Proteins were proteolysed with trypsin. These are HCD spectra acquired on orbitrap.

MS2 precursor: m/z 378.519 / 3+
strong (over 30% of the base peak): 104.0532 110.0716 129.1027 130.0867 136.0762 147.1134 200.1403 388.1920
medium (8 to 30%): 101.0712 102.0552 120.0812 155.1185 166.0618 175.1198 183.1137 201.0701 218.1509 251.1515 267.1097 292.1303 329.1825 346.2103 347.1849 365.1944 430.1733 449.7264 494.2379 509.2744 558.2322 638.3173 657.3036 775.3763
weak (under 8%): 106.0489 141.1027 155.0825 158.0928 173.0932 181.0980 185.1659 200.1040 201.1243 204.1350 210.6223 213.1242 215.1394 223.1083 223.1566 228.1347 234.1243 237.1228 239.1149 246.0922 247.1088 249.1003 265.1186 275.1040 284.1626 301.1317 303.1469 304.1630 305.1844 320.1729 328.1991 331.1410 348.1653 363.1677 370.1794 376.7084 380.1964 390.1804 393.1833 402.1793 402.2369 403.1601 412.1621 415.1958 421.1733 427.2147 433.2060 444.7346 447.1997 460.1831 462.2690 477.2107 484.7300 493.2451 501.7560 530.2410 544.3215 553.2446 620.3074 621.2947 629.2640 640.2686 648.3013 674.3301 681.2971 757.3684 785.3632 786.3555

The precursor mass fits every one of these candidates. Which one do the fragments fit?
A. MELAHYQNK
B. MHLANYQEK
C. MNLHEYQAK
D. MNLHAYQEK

C.

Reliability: 99%
Ion assignments: {"147.11": "y1", "218.15": "y2", "346.21": "y3", "509.27": "y4", "638.32": "y5", "775.38": "y6", "388.19": "y6 2+", "444.73": "y7 2+", "501.76": "y8 2+", "246.09": "b2", "129.10": "y1-H2O", "130.09": "y1-NH3", "200.14": "y2-H2O", "201.12": "y2-NH3", "328.20": "y3-H2O", "329.18": "y3-NH3", "620.31": "y5-H2O", "621.29": "y5-NH3", "757.37": "y6-H2O", "493.25": "y8-NH3 2+", "200.10": "internal QA", "223.16": "internal LH-CO", "228.13": "internal NL", "239.11": "internal HE-CO", "249.10": "internal HE-H2O", "251.15": "internal LH", "267.11": "internal HE", "292.13": "internal YQ", "363.17": "internal YQA", "365.19": "internal NLH", "380.20": "internal LHE", "403.16": "internal EYQ-H2O", "412.16": "internal HEY-H2O", "421.17": "internal EYQ", "430.17": "internal HEY", "494.24": "internal NLHE", "558.23": "internal HEYQ", "101.07": "immonium Q", "102.06": "immonium E", "104.05": "immonium M", "110.07": "immonium H", "136.08": "immonium Y"}